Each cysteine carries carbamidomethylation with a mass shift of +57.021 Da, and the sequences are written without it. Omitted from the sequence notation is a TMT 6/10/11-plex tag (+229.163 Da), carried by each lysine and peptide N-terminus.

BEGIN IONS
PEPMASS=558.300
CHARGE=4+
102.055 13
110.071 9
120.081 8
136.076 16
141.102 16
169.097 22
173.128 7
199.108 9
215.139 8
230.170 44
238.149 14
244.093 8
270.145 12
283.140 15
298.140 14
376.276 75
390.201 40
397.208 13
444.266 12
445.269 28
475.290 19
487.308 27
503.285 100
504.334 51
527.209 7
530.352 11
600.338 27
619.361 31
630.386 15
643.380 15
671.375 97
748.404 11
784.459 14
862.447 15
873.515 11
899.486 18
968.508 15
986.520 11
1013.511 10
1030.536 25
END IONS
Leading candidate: CIPALDSLTPANEDQK
Estimated confidence: almost certain, 99%
Share of listed intensity explained: 84%
Bond coverage: 13 of 15
Organism: Homo sapiens
Observed mass: 2229.171 Da
Identified fragments:
ion	m/z
immonium E	102.055
int PA-CO	141.102
int PA	169.097
int TP	199.108
int LT	215.139
intact tag	230.170
int NE	244.093
int TPA	270.145
int PAN	283.140
y1	376.276
b1	390.201
int PALD	397.208
a2	475.290
y2-NH3	487.308
b2	503.285
y2	504.334
int PANED	527.209
b3	600.338
y3	619.361
a4	643.380
b4	671.375
y4	748.404
b5	784.459
y5	862.447
b6	899.486
b7-H2O	968.508
b7	986.520
y7-NH3	1013.511
y7	1030.536

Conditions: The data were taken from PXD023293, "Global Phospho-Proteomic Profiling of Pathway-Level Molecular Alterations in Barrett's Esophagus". The material is from Homo sapiens. Conditions of this sample: material: esophageal biopsy; multiplexed: Barrett's esophagus, paired adjacent normal and non-Barrett's control biopsies. The digestion used trypsin. The instrument used was Q Exactive HF-X. The peak lists were processed by MaxQuant, which moves fragments of known charge to their 1+ m/z.